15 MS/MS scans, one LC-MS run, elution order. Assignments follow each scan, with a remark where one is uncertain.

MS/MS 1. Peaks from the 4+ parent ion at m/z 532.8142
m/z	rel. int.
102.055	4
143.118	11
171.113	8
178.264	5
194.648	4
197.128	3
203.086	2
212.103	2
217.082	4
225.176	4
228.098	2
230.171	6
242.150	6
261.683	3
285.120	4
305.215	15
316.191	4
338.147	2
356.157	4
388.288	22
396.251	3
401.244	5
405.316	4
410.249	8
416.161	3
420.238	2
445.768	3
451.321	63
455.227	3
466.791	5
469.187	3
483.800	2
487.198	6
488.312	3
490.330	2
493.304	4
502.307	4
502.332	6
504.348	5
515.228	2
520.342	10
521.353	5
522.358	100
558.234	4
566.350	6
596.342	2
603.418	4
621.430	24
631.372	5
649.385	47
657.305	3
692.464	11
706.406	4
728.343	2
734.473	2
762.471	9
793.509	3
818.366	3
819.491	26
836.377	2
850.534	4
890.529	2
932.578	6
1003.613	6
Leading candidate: K[TMTpro]SEIGIAMGSGTAVAK[TMTpro], 0.95
Backbone bonds with an ion: 13 of 15 | Precursor neutral mass: 2127.228 Da
Fragment assignments: {"451.321": "y1", "522.358": "y2", "261.683": "y2 2+", "621.430": "y3", "692.464": "y4", "793.509": "y5", "850.534": "y6", "520.342": "b2", "649.385": "b3", "762.471": "b4", "819.491": "b5", "410.249": "b5 2+", "932.578": "b6", "466.791": "b6 2+", "1003.613": "b7", "502.307": "b7 2+", "596.342": "b9 2+", "504.348": "y2-H2O", "603.418": "y3-H2O", "502.332": "b2-H2O", "631.372": "b3-H2O", "316.191": "b3-H2O 2+", "401.244": "b5-H2O 2+", "493.304": "b7-H2O 2+", "405.316": "a1", "734.473": "a4", "143.118": "internal IG-CO", "171.113": "internal IG", "203.086": "internal AM", "217.082": "internal SE", "242.150": "internal GIA", "102.055": "immonium E", "305.215": "intact tag"}

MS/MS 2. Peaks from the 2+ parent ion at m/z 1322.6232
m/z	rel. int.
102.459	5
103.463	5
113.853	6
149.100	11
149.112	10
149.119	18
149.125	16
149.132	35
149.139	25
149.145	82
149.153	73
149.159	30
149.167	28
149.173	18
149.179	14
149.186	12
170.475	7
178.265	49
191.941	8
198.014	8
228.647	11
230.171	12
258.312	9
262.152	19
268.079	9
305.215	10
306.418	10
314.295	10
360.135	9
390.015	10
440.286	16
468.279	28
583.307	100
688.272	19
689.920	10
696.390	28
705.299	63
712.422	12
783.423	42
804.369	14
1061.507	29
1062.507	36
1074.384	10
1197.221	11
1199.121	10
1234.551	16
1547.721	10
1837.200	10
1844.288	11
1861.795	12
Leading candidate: [TMTpro]-YDISPSPESEGDSAVVPGC[Carbamidomethyl]ESR isolated at M+2, 0.90
Backbone bonds with an ion: 8 of 21 | Precursor neutral mass: 2643.232 Da (M+2 peak)
Fragment assignments: {"262.152": "y2", "705.299": "y6", "804.369": "y7", "1061.507": "y10", "468.279": "b1", "583.307": "b2", "696.390": "b3", "783.423": "b4", "688.272": "y6-NH3", "440.286": "a1", "305.215": "intact tag", "1062.507": "y10 13C"}

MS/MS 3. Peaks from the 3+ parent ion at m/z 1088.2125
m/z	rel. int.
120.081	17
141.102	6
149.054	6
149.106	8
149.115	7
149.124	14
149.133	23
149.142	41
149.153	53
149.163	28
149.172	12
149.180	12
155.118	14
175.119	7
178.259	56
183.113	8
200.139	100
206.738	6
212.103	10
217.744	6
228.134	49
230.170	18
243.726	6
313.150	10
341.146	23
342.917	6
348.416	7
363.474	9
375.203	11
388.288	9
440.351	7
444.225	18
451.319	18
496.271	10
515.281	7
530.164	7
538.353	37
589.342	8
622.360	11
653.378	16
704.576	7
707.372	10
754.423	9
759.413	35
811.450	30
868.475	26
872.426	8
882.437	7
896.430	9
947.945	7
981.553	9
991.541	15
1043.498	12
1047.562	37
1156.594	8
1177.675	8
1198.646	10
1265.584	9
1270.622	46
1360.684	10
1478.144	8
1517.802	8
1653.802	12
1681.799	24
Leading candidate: NIFSFYLNRDPEGQPGGELM[Oxidation]LGGTDSK[TMTpro], 0.55 / NIFSFYLNRDPEGQP[Oxidation]GGELMLGGTDSK[TMTpro], 0.35
Precursor neutral mass: 3261.616 Da
Fragment assignments for the first candidate: {"451.319": "y1", "538.353": "y2", "653.378": "y3", "754.423": "y4", "811.450": "y5", "868.475": "y6", "981.553": "y7", "228.134": "b2", "375.203": "b3", "1270.622": "b10", "1681.799": "b14", "1177.675": "y9-CH4SO", "444.225": "b4-H2O", "200.139": "a2", "1653.802": "a14", "212.103": "internal PGG", "341.146": "internal PGGE", "120.081": "immonium F"}

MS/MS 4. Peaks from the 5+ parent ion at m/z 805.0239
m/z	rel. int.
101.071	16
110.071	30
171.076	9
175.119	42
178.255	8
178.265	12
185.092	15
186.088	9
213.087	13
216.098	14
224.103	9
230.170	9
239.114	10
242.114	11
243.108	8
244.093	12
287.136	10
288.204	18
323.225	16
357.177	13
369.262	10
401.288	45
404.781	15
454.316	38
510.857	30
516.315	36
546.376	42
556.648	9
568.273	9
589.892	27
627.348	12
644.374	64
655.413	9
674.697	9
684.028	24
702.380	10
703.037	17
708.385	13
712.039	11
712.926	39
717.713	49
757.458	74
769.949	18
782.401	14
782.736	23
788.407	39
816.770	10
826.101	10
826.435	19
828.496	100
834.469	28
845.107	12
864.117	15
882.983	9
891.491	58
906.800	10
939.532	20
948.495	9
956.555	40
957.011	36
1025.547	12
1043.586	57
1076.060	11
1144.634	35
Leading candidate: [TMTpro]-K[TMTpro]AVLASMDNENMHTPDIGGQGTTSQAIQDIIR isolated at M+1, 0.98
Backbone bonds with an ion: 29 of 31 | Precursor neutral mass: 4020.083 Da (M+1 peak)
Fragment assignments: {"175.119": "y1", "288.204": "y2", "401.288": "y3", "516.315": "y4", "644.374": "y5", "757.458": "y6", "828.496": "y7", "956.555": "y8", "1043.586": "y9", "1144.634": "y10", "369.262": "b1 2+", "404.781": "b2 2+", "454.316": "b3 2+", "510.857": "b4 2+", "546.376": "b5 2+", "589.892": "b6 2+", "655.413": "b7 2+", "712.926": "b8 2+", "769.949": "b9 2+", "834.469": "b10 2+", "891.491": "b11 2+", "957.011": "b12 2+", "1025.547": "b13 2+", "684.028": "b13 3+", "1076.060": "b14 2+", "717.713": "b14 3+", "788.407": "b16 3+", "826.101": "b17 3+", "845.107": "b18 3+", "864.117": "b19 3+", "906.800": "b20 3+", "627.348": "y5-NH3", "939.532": "y8-NH3", "882.983": "b11-NH3 2+", "948.495": "b12-NH3 2+", "185.092": "internal PD-CO", "186.088": "internal GQ", "213.087": "internal PD", "216.098": "internal SQ", "239.114": "internal HT", "243.108": "internal GGQ", "244.093": "internal NE", "287.136": "internal QGT", "357.177": "internal IQD", "568.273": "internal PDIGGQ", "101.071": "immonium Q", "110.071": "immonium H", "826.435": "b17 3+ 13C"}

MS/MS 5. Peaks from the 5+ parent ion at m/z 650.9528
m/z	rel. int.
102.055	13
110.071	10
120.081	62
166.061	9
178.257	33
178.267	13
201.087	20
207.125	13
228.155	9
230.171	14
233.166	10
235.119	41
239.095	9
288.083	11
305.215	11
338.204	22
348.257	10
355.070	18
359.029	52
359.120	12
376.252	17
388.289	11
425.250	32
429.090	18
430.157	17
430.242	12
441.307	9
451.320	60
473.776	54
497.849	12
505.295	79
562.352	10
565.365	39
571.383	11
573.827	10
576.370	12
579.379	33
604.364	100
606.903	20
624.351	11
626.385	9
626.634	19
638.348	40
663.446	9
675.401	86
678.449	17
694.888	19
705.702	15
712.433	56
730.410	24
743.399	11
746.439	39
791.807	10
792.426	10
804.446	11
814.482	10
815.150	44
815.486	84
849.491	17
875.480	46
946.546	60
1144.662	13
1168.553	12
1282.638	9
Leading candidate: [TMTpro]-AEVAAEFLNDRVPNC[Carbamidomethyl]NVVPHFNK[TMTpro] isolated at M+2, 0.95
Backbone bonds with an ion: 11 of 22 | Precursor neutral mass: 3249.728 Da (M+2 peak)
Fragment assignments: {"451.320": "y1", "565.365": "y2", "712.433": "y3", "849.491": "y4", "425.250": "y4 2+", "946.546": "y5", "473.776": "y5 2+", "376.252": "b1", "505.295": "b2", "604.364": "b3", "675.401": "b4", "746.439": "b5", "875.480": "b6", "348.257": "a1", "576.370": "a3", "201.087": "internal AE", "207.125": "internal PH-CO", "235.119": "internal PH", "102.055": "immonium E", "110.071": "immonium H", "120.081": "immonium F", "305.215": "intact tag"}

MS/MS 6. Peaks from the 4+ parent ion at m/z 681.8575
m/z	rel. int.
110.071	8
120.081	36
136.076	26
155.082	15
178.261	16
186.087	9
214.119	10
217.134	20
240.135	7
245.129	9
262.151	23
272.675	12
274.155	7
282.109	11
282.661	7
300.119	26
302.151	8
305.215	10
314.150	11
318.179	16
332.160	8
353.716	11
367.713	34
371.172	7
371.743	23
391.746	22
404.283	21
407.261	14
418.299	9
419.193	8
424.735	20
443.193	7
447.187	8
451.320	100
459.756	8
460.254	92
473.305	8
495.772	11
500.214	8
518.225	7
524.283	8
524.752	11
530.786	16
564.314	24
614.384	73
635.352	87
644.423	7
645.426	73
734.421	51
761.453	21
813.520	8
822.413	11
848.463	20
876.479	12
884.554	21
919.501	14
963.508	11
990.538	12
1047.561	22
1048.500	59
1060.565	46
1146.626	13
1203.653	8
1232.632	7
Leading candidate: [TMTpro]-VC[Carbamidomethyl]AVNAAGVGPFSEPSDFYK[TMTpro] isolated at M+1, 0.99
Backbone bonds with an ion: 16 of 19 | Precursor neutral mass: 2723.401 Da (M+1 peak)
Fragment assignments: {"451.320": "y1", "614.384": "y2", "761.453": "y3", "876.479": "y4", "963.508": "y5", "1060.565": "y6", "530.786": "y6 2+", "404.283": "b1", "564.314": "b2", "635.352": "b3", "734.421": "b4", "848.463": "b5", "919.501": "b6", "990.538": "b7", "1047.561": "b8", "1146.626": "b9", "1203.653": "b10", "155.082": "internal GP", "186.087": "internal NA", "214.119": "internal VN", "217.134": "internal PF-CO", "245.129": "internal PF", "282.109": "internal PSD-H2O", "300.119": "internal PSD", "302.151": "internal GPF", "314.150": "internal PFS-H2O", "332.160": "internal PFS", "447.187": "internal PSDF", "120.081": "immonium F", "136.076": "immonium Y", "305.215": "intact tag"}

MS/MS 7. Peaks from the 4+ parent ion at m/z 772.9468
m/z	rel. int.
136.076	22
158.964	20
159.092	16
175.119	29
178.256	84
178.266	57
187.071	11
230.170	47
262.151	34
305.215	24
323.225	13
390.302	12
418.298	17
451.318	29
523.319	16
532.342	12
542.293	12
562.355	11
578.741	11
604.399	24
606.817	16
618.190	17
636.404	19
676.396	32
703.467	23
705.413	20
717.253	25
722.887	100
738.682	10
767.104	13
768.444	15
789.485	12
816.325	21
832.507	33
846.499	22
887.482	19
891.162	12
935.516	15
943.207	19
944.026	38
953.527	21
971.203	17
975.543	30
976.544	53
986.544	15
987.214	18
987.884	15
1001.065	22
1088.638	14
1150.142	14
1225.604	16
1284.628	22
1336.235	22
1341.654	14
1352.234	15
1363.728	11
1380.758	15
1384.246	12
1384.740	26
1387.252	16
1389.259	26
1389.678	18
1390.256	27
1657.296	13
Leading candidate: [TMTpro]-LNSGLGQ[Deamidated]LILK[TMTpro]EEMEK[TMTpro]ESR isolated at M+1, 0.90
Backbone bonds with an ion: 14 of 18 | Precursor neutral mass: 3087.758 Da (M+1 peak)
Fragment assignments: {"175.119": "y1", "262.151": "y2", "542.293": "y6 2+", "606.817": "y7 2+", "1341.654": "y8", "887.482": "y9 2+", "944.026": "y10 2+", "1150.142": "y14 2+", "767.104": "y14 3+", "418.298": "b1", "532.342": "b2", "676.396": "b4", "789.485": "b5", "846.499": "b6", "975.543": "b7", "1088.638": "b8", "935.516": "y5-NH3", "390.302": "a1", "768.444": "precursor-NH3 4+", "305.215": "intact tag", "976.544": "b7 13C"}

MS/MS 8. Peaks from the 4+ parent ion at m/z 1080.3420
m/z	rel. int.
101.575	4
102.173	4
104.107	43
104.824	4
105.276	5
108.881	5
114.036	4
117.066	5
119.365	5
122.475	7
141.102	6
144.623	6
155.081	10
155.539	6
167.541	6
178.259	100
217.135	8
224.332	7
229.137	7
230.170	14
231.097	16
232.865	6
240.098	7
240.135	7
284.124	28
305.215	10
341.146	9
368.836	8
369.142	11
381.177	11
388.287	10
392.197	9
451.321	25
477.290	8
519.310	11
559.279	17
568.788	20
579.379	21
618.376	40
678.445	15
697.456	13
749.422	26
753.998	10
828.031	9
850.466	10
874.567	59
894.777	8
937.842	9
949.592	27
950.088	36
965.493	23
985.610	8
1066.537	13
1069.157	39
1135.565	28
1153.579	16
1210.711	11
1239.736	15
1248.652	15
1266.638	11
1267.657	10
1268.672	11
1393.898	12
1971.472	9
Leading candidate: [TMTpro]-DVVMTDTSITEEQAGP[Oxidation]GEPAAPFFISK[TMTpro]PVVQK[TMTpro] isolated at M+1, 0.99
Backbone bonds with an ion: 15 of 31 | Precursor neutral mass: 4317.339 Da (M+1 peak)
Fragment assignments: {"451.321": "y1", "579.379": "y2", "678.445": "y3", "874.567": "y5", "1393.898": "y7", "697.456": "y7 2+", "753.998": "y8 2+", "949.592": "y11 2+", "1069.157": "y14 2+", "519.310": "b2", "618.376": "b3", "749.422": "b4", "850.466": "b5", "965.493": "b6", "1066.537": "b7", "1153.579": "b8", "1135.565": "b8-H2O", "1248.652": "b9-H2O", "231.097": "internal TE", "240.135": "internal PAA", "284.124": "internal GEP", "392.197": "internal PFF", "305.215": "intact tag", "950.088": "y11 2+ 13C"}

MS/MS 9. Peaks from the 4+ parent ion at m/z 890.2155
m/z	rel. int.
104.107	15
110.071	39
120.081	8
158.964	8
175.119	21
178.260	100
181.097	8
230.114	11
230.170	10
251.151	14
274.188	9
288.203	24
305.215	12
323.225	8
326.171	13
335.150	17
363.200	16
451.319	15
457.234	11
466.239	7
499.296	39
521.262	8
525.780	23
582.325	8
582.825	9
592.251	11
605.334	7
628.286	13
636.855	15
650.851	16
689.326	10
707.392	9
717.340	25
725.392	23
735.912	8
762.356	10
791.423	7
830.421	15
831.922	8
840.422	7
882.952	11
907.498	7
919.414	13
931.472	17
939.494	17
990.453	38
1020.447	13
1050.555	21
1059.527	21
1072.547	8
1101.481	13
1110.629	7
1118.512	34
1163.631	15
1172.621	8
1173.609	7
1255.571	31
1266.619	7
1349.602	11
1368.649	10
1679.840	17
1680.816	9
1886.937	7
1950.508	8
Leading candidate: [TMTpro]-GHPEPLDLHLGM[Oxidation]FLPTLLHQATEEQQER isolated at M+1, 0.99
Backbone bonds with an ion: 16 of 27 | Precursor neutral mass: 3556.833 Da (M+1 peak)
Fragment assignments: {"175.119": "y1", "689.326": "y5", "919.414": "y7", "990.453": "y8", "1118.512": "y9", "1255.571": "y10", "628.286": "y10 2+", "1368.649": "y11", "1679.840": "y14", "840.422": "y14 2+", "499.296": "b2", "725.392": "b4", "363.200": "b4 2+", "1050.555": "b7", "525.780": "b7 2+", "1163.631": "b8", "582.325": "b8 2+", "650.851": "b9 2+", "707.392": "b10 2+", "735.912": "b11 2+", "882.952": "b13 2+", "939.494": "b14 2+", "1101.481": "y9-NH3", "831.922": "y14-NH3 2+", "251.151": "internal LH", "326.171": "internal PLD", "110.071": "immonium H", "120.081": "immonium F", "305.215": "intact tag", "582.825": "b8 2+ 13C"}

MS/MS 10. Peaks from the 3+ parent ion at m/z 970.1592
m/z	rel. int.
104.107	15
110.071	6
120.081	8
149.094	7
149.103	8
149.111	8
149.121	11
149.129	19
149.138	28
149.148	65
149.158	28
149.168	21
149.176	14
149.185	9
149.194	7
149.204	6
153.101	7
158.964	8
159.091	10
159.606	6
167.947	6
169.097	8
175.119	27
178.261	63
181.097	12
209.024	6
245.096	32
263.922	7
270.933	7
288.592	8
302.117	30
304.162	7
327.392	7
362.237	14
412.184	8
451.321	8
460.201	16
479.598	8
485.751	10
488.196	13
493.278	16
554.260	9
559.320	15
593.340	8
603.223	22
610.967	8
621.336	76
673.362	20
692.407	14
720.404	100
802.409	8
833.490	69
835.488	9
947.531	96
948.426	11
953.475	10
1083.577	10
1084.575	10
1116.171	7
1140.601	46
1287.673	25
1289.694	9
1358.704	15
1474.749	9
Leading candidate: [TMTpro]-GMQVINPM[Oxidation]GWDAFGLPAENAAIER isolated at M+1, 0.75 / [TMTpro]-GMQVINPMGW[Oxidation]DAFGLPAENAAIER isolated at M+1, 0.20 / [TMTpro]-GMQVINP[Oxidation]MGWDAFGLPAENAAIER isolated at M+1, 0.05
Precursor neutral mass: 2907.456 Da (M+1 peak)
Fragment assignments for the first candidate: {"175.119": "y1", "304.162": "y2", "559.320": "y5", "673.362": "y6", "802.409": "y7", "485.751": "y9 2+", "1083.577": "y10", "1140.601": "y11", "1287.673": "y12", "1358.704": "y13", "362.237": "b1", "493.278": "b2", "621.336": "b3", "720.404": "b4", "833.490": "b5", "947.531": "b6", "953.475": "y9-NH3", "593.340": "a3", "692.407": "a4", "169.097": "internal PA", "245.096": "internal PM[Oxidation]", "302.117": "internal PM[Oxidation]G", "412.184": "internal PAEN", "488.196": "internal PM[Oxidation]GW", "554.260": "internal PAENAA", "603.223": "internal PM[Oxidation]GWD", "120.081": "immonium F", "159.091": "immonium W", "1084.575": "y10 13C"}

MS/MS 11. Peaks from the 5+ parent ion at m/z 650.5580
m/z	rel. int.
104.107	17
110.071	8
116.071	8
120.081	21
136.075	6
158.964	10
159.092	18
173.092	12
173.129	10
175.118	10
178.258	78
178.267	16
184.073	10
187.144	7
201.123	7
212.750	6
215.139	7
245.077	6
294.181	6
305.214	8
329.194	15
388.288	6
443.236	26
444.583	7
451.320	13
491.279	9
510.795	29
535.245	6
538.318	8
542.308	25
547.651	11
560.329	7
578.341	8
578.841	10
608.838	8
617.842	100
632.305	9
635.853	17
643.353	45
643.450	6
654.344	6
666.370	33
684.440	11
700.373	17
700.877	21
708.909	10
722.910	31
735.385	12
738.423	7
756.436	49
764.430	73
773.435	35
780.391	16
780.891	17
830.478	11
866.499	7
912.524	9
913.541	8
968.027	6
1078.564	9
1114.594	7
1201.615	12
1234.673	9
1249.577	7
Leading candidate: [TMTpro]-YRIPADVDPLTITSSLSSDGVLTVNGPR isolated at M+1, 0.99
Backbone bonds with an ion: 15 of 27 | Precursor neutral mass: 3247.754 Da (M+1 peak)
Fragment assignments: {"175.118": "y1", "329.194": "y3", "443.236": "y4", "542.308": "y5", "643.353": "y6", "756.436": "y7", "912.524": "y9", "1114.594": "y11", "1201.615": "y12", "510.795": "b6 2+", "560.329": "b7 2+", "1234.673": "b8", "617.842": "b8 2+", "666.370": "b9 2+", "722.910": "b10 2+", "773.435": "b11 2+", "738.423": "y7-H2O", "608.838": "b8-H2O 2+", "764.430": "b11-H2O 2+", "173.129": "internal SL-CO", "187.144": "internal LT-CO", "201.123": "internal SL", "215.139": "internal LT", "136.075": "immonium Y", "305.214": "intact tag"}

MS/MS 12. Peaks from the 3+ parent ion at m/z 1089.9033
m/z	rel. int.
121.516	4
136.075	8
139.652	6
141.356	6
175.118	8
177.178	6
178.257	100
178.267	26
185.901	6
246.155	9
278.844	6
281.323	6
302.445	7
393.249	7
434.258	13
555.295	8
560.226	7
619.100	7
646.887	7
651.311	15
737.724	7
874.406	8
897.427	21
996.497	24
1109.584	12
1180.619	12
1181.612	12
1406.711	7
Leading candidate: [TMTpro]-EQGYDVIAYLANIGQK[TMTpro]EDFEEAR isolated at M+1, 0.90
Backbone bonds with an ion: 8 of 22 | Precursor neutral mass: 3266.688 Da (M+1 peak)
Fragment assignments: {"175.118": "y1", "246.155": "y2", "651.311": "y5", "434.258": "b1", "897.427": "b5", "996.497": "b6", "1109.584": "b7", "1180.619": "b8", "136.075": "immonium Y", "1181.612": "b8 13C"}

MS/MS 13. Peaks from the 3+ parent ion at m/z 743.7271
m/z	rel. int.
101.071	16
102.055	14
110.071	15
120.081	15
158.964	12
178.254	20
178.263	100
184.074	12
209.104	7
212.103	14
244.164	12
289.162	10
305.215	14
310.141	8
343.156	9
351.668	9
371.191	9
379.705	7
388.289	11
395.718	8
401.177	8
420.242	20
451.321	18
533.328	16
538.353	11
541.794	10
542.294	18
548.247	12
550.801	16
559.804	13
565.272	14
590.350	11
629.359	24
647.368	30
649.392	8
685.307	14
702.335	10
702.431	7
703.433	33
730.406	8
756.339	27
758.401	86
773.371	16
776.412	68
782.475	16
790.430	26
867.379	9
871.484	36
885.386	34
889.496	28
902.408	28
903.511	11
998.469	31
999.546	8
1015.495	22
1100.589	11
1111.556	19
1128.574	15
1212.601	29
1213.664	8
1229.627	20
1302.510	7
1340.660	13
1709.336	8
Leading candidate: no peptide assigned
Precursor neutral mass: 2228.159 Da

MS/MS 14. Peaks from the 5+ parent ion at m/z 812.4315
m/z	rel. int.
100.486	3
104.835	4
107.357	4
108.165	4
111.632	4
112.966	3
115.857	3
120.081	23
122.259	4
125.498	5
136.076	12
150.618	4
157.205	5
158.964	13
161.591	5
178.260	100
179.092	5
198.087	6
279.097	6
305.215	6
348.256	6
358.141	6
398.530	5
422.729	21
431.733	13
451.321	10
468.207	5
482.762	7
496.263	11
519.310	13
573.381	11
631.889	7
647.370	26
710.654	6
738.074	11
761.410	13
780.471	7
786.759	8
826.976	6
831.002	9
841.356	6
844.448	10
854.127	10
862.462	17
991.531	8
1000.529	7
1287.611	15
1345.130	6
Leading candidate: [TMTpro]-DVQNTFYDIVAEFGPMEHTQAVDYVK[TMTpro]K[TMTpro] isolated at M+1, 0.85 / [TMTpro]-DVQNTFYDIVAEFGPMEHTQ[Deamidated]AVDYVK[TMTpro]K[TMTpro], 0.05
Backbone bonds with an ion: 8 of 26 | Precursor neutral mass: 4057.121 Da (M+1 peak)
Fragment assignments for the first candidate: {"451.321": "y1", "573.381": "y4 2+", "786.759": "y15 3+", "519.310": "b2", "647.370": "b3", "761.410": "b4", "862.462": "b5", "1287.611": "b8", "844.448": "b5-H2O", "991.531": "b6-H2O", "358.141": "internal PME", "120.081": "immonium F", "136.076": "immonium Y", "305.215": "intact tag"}

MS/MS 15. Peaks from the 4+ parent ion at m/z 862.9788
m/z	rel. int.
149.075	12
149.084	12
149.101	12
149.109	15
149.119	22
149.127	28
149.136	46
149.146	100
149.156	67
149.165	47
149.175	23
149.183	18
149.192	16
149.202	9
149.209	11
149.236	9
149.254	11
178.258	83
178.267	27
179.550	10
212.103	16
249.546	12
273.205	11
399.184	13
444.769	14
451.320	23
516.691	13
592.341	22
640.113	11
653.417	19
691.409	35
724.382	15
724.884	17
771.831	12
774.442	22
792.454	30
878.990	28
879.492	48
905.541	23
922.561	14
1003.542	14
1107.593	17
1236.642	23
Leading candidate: [TMTpro]-TWVTLSDEQTILPLVDEALQHTTTK[TMTpro] isolated at M+1, 0.85
Backbone bonds with an ion: 10 of 24 | Precursor neutral mass: 3447.886 Da (M+1 peak)
Fragment assignments: {"451.320": "y1", "653.417": "y3", "724.382": "y10 2+", "878.990": "y13 2+", "592.341": "b2", "691.409": "b3", "792.454": "b4", "905.541": "b5", "1107.593": "b7", "1236.642": "b8", "774.442": "b4-H2O", "724.884": "y10 2+ 13C", "879.492": "y13 2+ 13C"}

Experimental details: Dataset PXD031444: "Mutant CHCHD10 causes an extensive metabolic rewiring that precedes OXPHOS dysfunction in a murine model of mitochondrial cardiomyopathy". This sample is of Mus musculus origin. Cleavage enzyme: trypsin. These are HCD spectra acquired on Orbitrap Fusion Lumos.